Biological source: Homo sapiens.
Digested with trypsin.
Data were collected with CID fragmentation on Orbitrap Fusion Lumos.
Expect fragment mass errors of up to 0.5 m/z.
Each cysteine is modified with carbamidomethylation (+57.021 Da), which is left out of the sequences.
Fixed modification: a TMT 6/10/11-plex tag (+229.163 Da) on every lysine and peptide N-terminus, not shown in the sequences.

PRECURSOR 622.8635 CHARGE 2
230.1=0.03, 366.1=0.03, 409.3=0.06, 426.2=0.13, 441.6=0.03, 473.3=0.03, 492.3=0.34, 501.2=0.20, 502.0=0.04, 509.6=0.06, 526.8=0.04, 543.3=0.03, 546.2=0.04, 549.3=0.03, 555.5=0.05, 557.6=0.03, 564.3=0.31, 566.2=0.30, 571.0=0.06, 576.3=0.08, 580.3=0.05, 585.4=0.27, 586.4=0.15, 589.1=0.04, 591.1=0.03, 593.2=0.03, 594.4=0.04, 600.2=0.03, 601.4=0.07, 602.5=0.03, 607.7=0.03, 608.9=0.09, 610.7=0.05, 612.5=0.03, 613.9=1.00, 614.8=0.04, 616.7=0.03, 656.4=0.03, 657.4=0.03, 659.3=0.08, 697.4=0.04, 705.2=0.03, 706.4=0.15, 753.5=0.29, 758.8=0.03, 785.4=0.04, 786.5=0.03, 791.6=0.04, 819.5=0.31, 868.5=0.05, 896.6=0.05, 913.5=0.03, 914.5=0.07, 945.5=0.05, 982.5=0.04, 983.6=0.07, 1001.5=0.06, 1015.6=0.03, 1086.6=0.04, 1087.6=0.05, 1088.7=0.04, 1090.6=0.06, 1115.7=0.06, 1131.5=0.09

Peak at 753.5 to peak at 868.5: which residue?
Difference 115.0, in line with aspartate (D) (residue mass 115.0).

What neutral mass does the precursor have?
1243.712 Da, which is the difference m/z − 1.00728 multiplied by 2.

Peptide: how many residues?
It contains 9 residues.

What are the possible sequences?
FDTLLPPGR [firm]

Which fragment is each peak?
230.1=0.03 none, 366.1=0.03 none, 409.3=0.06 y4-NH3, 426.2=0.13 y4, 441.6=0.03 none, 473.3=0.03 none, 492.3=0.34 b2, 501.2=0.20 none, 502.0=0.04 none, 509.6=0.06 none, 526.8=0.04 none, 543.3=0.03 none, 546.2=0.04 none, 549.3=0.03 none, 555.5=0.05 none, 557.6=0.03 none, 564.3=0.31 none, 566.2=0.30 none, 571.0=0.06 none, 576.3=0.08 none, 580.3=0.05 none, 585.4=0.27 none, 586.4=0.15 none, 589.1=0.04 none, 591.1=0.03 none, 593.2=0.03 none, 594.4=0.04 none, 600.2=0.03 none, 601.4=0.07 none, 602.5=0.03 none, 607.7=0.03 none, 608.9=0.09 none, 610.7=0.05 none, 612.5=0.03 none, 613.9=1.00 parent-H2O++, 614.8=0.04 none, 616.7=0.03 none, 656.4=0.03 none, 657.4=0.03 none, 659.3=0.08 none, 697.4=0.04 none, 705.2=0.03 none, 706.4=0.15 b4, 753.5=0.29 y7, 758.8=0.03 none, 785.4=0.04 none, 786.5=0.03 none, 791.6=0.04 none, 819.5=0.31 b5, 868.5=0.05 y8, 896.6=0.05 none, 913.5=0.03 none, 914.5=0.07 none, 945.5=0.05 none, 982.5=0.04 none, 983.6=0.07 none, 1001.5=0.06 none, 1015.6=0.03 none, 1086.6=0.04 none, 1087.6=0.05 none, 1088.7=0.04 none, 1090.6=0.06 none, 1115.7=0.06 none, 1131.5=0.09 none

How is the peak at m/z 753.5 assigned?
The peak at m/z 753.5 is the ion y7, which here means the last 7 residues (TLLPPGR), charge 1+.